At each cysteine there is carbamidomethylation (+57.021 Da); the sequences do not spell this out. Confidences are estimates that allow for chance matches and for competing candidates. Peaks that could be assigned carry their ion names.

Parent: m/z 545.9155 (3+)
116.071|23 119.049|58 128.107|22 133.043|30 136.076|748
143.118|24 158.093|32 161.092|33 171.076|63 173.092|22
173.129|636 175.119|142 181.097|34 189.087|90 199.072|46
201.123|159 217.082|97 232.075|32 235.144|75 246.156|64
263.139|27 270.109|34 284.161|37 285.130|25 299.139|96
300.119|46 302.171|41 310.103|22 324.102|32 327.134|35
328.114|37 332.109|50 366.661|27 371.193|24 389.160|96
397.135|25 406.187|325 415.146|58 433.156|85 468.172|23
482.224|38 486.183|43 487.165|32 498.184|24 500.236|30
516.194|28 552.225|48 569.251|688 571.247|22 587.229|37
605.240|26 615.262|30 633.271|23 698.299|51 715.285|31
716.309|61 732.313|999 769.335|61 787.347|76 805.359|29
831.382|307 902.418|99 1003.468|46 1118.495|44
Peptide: not identified

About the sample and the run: The sample analysed here came from Homo sapiens. The proteins underwent trypsin digestion. Measured on Q Exactive HF (HCD).